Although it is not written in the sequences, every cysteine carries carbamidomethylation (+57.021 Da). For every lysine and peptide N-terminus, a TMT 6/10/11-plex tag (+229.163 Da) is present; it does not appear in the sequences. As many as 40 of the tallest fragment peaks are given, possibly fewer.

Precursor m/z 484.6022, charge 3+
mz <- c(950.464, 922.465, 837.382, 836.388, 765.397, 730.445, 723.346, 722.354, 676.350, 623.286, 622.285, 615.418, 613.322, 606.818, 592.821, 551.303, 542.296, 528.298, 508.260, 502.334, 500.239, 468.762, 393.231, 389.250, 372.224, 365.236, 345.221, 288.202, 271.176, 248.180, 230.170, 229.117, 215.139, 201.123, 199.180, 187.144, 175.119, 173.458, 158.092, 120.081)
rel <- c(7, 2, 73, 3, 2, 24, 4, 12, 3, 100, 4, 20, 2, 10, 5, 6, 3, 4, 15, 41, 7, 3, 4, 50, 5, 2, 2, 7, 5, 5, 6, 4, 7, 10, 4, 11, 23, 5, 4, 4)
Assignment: YDDVDLITIR 99%
Mods: only the fixed ones
Calculated monoisotopic mass: 1450.7870 Da
Mass error: -1.6 ppm
Backbone bonds with an ion: 9 of 9
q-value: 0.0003
Observed mass: 1450.785 Da
Residues the ladder does not order: none
Marked peaks: 158.092: y1-17, 175.119: y1, 187.144: int(IT-28), 201.123: int(DL-28), 215.139: int(IT), 229.117: int(DL), 230.170: intact tag, 271.176: y2-17, 288.202: y2, 365.236: a1, 372.224: y3-17, 389.250: y3, 393.231: b1, 502.334: y4, 508.260: b2, 615.418: y5, 623.286: b3, 722.354: b4, 730.445: y6, 837.382: b5, 922.465: a6, 950.464: b6

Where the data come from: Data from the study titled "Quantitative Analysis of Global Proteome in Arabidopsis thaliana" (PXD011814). Sample organism: Arabidopsis thaliana. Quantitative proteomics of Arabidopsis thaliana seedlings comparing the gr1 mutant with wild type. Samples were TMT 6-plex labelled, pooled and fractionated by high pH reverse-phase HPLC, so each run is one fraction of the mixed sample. Experimental condition: material: seedling. Protease for the digest: trypsin. Setup: Q Exactive, HCD.